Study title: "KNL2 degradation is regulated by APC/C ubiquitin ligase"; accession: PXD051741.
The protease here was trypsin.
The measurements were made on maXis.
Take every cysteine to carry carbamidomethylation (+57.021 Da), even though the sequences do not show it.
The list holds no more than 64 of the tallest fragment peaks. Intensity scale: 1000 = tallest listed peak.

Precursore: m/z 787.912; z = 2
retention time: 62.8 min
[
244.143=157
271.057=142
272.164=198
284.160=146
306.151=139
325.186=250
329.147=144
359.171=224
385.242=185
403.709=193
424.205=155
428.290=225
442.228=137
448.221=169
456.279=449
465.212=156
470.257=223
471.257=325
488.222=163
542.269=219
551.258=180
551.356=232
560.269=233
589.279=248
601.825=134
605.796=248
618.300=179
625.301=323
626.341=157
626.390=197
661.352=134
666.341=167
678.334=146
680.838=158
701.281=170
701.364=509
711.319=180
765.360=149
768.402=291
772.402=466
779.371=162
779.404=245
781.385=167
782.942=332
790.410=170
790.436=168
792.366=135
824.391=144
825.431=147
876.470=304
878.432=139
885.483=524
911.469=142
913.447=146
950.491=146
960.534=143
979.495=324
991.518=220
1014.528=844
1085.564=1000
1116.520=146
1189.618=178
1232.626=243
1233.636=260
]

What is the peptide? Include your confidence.
1. LASAFAELALSYYR - near certain

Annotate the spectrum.
b3 272.164
b4-H2O 325.186
y5 701.364
y6 772.402
p-NH3++ 779.404
y7 885.483
y8 1014.528
y9 1085.564
y10 1232.626
y10 isotope 1233.636

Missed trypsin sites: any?
It has none.